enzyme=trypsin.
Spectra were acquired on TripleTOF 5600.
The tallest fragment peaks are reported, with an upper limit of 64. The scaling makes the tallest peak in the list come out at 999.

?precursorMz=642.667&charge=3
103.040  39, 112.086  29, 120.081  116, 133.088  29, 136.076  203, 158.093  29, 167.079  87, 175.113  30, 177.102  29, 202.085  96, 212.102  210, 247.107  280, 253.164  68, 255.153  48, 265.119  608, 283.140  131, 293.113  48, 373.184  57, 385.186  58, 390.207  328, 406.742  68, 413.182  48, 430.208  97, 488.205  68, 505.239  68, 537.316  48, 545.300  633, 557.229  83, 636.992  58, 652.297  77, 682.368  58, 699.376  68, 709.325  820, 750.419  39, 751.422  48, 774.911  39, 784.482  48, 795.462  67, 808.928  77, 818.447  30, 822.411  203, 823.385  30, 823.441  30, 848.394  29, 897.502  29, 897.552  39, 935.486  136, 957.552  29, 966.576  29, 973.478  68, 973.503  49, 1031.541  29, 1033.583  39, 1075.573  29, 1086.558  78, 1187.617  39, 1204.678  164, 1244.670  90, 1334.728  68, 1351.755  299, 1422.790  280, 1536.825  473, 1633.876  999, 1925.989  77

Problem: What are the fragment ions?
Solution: 390.207 is y3 +NTR | 505.239 is y4 +D | 652.297 is y5 +F | 709.325 is y6 +G | 822.411 is y7 +I | 935.486 is y8 +I | 1204.678 is y10 +IR | 1351.755 is y11 +F | 1422.790 is y12 +A | 1536.825 is y13 +N | 1633.876 is y14 +P | 545.300 is y14³⁺ | 293.113 is b2 +EY | 158.093 is y1-NH3 | 373.184 is y3-NH3 | 488.205 is y4-NH3 | 1334.728 is y11-NH3 | 808.928 is y14-NH3²⁺ | 557.229 is b5-H2O | 973.478 is b8-H2O | 1086.558 is b9-H2O | 265.119 is a2 | 636.992 is precursor-NH3³⁺ | 1925.989 is precursor | 212.102 is internal-PN | 283.140 is internal-PNA | 430.208 is internal-PNAF | 112.086 is Imm-R-NH3 | 120.081 is Imm-F | 136.076 is Imm-Y

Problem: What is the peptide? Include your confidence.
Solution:
* EYPNAFIRIIGFDNTR, 99%